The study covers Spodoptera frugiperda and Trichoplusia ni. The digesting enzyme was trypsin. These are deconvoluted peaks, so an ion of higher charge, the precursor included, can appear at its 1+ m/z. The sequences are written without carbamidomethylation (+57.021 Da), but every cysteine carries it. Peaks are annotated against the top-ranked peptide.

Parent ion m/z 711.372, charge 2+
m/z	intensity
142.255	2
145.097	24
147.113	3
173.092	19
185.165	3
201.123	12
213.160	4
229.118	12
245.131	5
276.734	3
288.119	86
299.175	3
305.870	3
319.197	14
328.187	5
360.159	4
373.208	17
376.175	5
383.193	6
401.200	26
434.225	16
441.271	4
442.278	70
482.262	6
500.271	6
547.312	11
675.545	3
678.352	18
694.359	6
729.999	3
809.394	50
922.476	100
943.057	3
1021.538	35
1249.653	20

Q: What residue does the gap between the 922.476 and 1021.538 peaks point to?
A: Between the peaks lies a gap of 99.062, matching valine (V), for which the residue mass is 99.068.

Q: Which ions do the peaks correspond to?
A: 147.113 (y1), 319.197 (y3), 434.225 (y4), 547.312 (y5), 678.352 (y6), 809.394 (y7), 922.476 (y8), 1021.538 (y9), 1249.653 (y11), 173.092 (b2), 288.119 (b3), 401.200 (b4), 500.271 (b5), 383.193 (b4-H2O), 482.262 (b5-H2O), 145.097 (a2), 373.208 (a4), 185.165 (int(LV-CO)), 201.123 (int(DL-CO)), 213.160 (int(LV)), 229.118 (int(DL)), 245.131 (int(LM)), 328.187 (int(DLV)), 360.159 (int(MLD)), 376.175 (int(LMM)), 441.271 (int(DLVL))

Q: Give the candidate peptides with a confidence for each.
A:
1) TADLVLMMLDATK - confident, 99%

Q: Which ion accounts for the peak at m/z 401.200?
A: The ion b4 accounts for m/z 401.200: the first 4 residues (TADL), charge 1+.